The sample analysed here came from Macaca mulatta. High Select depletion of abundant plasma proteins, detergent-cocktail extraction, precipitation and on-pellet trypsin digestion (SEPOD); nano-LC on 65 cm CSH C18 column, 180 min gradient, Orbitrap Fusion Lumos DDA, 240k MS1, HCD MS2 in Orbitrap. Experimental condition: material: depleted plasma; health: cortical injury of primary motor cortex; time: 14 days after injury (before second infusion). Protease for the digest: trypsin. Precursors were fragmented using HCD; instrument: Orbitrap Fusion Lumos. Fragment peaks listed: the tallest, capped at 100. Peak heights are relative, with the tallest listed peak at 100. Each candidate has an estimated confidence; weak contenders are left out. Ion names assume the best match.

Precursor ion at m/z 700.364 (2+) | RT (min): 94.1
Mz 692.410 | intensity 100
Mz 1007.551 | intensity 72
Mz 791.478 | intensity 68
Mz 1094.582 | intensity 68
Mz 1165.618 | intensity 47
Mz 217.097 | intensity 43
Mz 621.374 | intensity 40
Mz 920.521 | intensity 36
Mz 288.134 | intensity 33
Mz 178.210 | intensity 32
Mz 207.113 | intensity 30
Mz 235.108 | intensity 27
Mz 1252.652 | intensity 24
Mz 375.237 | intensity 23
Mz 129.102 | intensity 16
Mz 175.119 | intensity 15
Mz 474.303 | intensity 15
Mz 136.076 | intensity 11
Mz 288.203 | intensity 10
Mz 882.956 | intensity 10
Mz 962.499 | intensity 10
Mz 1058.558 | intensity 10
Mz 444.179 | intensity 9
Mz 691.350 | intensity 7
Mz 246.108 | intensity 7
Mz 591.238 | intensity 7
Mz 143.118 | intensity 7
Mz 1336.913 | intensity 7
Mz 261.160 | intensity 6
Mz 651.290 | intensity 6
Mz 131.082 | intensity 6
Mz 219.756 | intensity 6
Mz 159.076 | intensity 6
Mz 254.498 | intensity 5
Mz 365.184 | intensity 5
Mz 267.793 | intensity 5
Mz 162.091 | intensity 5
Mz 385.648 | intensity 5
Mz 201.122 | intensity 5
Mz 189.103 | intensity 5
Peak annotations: 131.08 = internal-SA-CO, 159.08 = internal-SA, 175.12 = y1, 201.12 = internal-SI, 207.11 = a2, 217.10 = b2-H2O, 235.11 = b2, 246.11 = internal-SAS, 288.13 = b3-H2O, 288.20 = y2, 375.24 = y3, 474.30 = y4, 591.24 = b6-H2O, 621.37 = y5, 692.41 = y6, 791.48 = y7, 920.52 = y8, 1007.55 = y9, 1094.58 = y10, 1165.62 = y11, 1252.65 = y12
Suggested sequence: FSASSEVAFVSIR
ID confidence: 99%
Formula: C63H98N16O20 | Intensity explained: 80% | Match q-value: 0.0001 | Observed mass: 1398.713 Da